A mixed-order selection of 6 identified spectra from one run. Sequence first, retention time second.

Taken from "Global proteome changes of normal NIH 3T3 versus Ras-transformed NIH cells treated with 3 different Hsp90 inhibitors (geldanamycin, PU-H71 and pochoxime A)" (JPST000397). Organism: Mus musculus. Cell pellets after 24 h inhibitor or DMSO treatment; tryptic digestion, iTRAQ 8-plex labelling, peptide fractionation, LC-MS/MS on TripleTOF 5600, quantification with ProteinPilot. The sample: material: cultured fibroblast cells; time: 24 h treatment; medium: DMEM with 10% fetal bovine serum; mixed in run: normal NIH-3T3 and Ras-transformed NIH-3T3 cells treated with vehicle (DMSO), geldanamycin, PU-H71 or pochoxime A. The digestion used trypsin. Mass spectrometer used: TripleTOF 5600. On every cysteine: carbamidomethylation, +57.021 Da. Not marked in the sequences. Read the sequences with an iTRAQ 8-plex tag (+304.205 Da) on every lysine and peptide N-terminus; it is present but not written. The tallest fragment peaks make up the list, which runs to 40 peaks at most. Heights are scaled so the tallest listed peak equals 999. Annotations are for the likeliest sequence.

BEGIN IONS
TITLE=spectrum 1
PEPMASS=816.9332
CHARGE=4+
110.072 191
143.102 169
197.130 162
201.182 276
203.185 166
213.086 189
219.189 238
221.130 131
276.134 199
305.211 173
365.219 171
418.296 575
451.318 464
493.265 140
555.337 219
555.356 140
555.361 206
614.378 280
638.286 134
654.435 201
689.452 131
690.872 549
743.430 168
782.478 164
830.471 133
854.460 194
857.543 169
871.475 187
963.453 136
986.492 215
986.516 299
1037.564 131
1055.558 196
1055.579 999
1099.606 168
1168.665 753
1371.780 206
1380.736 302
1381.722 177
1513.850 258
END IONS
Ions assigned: {"y1 +K": 451.318, "y2 +Y": 614.378, "y3 +E": 743.430, "y4 +Q": 871.475, "y5 +D": 986.516, "y6 +L": 1099.606, "b1 +I": 418.296, "b2 +H": 555.356, "b3 +V": 654.435, "b4 +Q": 782.478, "b7 +GTD": 1055.579, "b8 +L": 1168.665, "b10 +PD": 1380.736, "b10++": 690.872, "y4-NH3": 854.460, "b7-H2O": 1037.564, "internal-PD": 213.086, "internal-FQ": 276.134, "Imm-H": 110.072, "whole tag": 305.211}
Suggested sequence: IHVQGTDLPDPIATFQQLDQEYK [confident, 99%]
Elution time: 47.8 minutes

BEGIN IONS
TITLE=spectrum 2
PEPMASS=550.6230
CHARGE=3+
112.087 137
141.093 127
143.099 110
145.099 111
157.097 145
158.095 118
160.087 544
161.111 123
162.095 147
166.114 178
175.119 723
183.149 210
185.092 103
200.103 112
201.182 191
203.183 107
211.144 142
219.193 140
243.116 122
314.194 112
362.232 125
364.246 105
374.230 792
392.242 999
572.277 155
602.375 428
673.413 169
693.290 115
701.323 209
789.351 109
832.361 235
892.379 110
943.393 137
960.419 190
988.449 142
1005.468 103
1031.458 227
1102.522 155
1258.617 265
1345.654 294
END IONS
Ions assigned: {"y1 +R": 175.119, "y2++ +R": 166.114, "y10": 1258.617, "b1 +S": 392.242, "b3 +PL": 602.375, "b4 +A": 673.413, "y1-NH3": 158.095, "y2-NH3": 314.194, "y4-NH3": 572.277, "y5-NH3": 701.323, "y6-NH3": 832.361, "y7-NH3": 960.419, "y8-NH3": 1031.458, "a1": 364.246, "internal-PL-CO": 183.149, "internal-AQ": 200.103, "internal-PL": 211.144, "Imm-R-NH3": 112.087}
Suggested sequence: SPLAQMEEERR [confident, 99%]
Elution time: 22.1 minutes

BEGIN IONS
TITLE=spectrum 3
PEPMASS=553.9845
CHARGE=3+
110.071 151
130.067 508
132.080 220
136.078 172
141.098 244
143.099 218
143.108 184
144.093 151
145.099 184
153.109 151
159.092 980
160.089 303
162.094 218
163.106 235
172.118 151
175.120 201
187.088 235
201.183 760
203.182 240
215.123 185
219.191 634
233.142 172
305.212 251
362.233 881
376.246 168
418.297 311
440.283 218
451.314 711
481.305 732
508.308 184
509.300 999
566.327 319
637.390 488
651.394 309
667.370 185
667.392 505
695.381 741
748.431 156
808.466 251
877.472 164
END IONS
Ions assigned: {"y1 +K": 451.314, "y2 +W": 637.390, "b1 +G": 362.233, "b2 +F": 509.300, "b3 +W": 695.381, "b4 +L": 808.466, "y3-NH3": 748.431, "b5-H2O": 877.472, "a2": 481.305, "a3": 667.392, "Imm-W": 159.092, "whole tag": 305.212}
Suggested sequence: GFWLSQWK [confident, 99%]
Elution time: 44.0 minutes

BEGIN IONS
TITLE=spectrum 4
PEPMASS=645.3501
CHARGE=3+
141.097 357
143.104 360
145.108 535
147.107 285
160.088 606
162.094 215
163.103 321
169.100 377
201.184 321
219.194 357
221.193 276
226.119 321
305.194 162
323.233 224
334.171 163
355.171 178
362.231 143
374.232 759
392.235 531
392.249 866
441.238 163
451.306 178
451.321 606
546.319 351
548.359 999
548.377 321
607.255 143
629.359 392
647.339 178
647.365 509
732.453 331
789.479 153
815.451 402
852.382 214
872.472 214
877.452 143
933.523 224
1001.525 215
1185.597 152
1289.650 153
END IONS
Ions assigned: {"y1 +K": 451.321, "y2 +P": 548.377, "y4 +SP": 732.453, "y5 +G": 789.479, "y7 +GS": 933.523, "b1 +S": 392.249, "b3 +PG": 546.319, "b4 +T": 647.365, "b6 +PA": 815.451, "b7 +G": 872.472, "b8 +E": 1001.525, "b12": 1289.650, "b4-H2O": 629.359, "internal-PAG": 226.119}
Suggested sequence: SPGTPAGEGSGSPPK [confident, 99%]
Elution time: 12.5 minutes

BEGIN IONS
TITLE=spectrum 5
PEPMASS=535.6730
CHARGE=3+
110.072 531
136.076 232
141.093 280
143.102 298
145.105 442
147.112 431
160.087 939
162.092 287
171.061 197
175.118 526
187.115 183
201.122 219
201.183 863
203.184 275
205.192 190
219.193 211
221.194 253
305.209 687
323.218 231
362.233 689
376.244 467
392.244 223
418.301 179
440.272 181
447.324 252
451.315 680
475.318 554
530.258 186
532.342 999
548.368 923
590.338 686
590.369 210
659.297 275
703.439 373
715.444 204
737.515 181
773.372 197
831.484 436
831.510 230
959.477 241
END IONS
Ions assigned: {"y1 +K": 451.315, "y2 +P": 548.368, "b1 +A": 376.244, "b2 +V": 475.318, "b3 +D": 590.338, "b4 +L": 703.439, "b5 +Q": 831.484, "a2": 447.324, "whole tag": 305.209}
Suggested sequence: AVDLQILPK [confident, 99%]
Elution time: 34.3 minutes

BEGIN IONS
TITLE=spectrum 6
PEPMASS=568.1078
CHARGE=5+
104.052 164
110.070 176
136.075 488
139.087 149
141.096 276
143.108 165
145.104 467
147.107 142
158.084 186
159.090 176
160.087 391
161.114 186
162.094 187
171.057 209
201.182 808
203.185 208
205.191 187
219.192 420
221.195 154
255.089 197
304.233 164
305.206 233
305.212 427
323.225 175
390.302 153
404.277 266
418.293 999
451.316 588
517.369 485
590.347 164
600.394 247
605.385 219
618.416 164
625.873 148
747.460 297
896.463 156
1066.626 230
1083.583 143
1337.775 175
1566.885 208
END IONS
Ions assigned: {"y1 +K": 451.316, "y7": 1066.626, "y8++ +L": 590.347, "y9++ +A": 625.873, "y10 +S": 1337.775, "y12 +TQ": 1566.885, "b1 +L": 418.293, "b2 +V": 517.369, "b3 +T": 618.416, "b4 +E": 747.460, "b3-H2O": 600.394, "a1": 390.302, "Imm-M": 104.052, "Imm-Y": 136.075, "whole tag": 305.212}
Suggested sequence: LVTEMGTYATQSALSSSRPTK [confident, 99%]
Elution time: 39.4 minutes